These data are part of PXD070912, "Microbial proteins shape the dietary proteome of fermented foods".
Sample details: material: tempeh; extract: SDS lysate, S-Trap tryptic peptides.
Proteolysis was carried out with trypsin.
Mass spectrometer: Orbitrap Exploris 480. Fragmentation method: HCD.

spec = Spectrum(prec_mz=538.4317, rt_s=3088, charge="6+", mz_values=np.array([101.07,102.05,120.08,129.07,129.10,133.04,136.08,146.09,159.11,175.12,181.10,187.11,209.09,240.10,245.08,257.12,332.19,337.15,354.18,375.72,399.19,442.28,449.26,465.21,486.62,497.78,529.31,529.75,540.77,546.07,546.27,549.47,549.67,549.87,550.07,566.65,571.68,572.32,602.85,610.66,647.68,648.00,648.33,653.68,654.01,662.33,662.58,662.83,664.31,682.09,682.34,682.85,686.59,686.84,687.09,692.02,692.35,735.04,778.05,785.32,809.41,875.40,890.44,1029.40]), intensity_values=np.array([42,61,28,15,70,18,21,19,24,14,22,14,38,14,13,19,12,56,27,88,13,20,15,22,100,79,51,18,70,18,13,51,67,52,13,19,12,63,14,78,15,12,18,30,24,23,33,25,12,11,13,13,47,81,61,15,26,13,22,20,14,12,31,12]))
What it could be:
  EPQQPGEKEEDEDEQPRPIPFPRPQPR - 99%
PTMs: none
Chemical formula: C139H213N41O48
Cleavages seen: 13 of 26
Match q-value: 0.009
Order taken from the database: E1-K8, P16-R17, P18-I19, P22-P26
Identified fragments:
486.62 y12+++
375.72 y6++
497.78 y8++
610.66 y15+++
572.32 y14+++
102.05 a1
337.15 b3-H2O
529.31 y13+++
101.07 Imm-Q
209.09 b2-H2O
653.68 y16+++
120.08 Imm-F
354.18 internal PQQ
692.35 y17+++ isotope
778.05 y19+++
465.21 b4-H2O
257.12 internal QQ
692.02 y17+++
449.26 y7++
602.85 y10++
175.12 y1
245.08 internal ED
735.04 y18+++
332.19 y8+++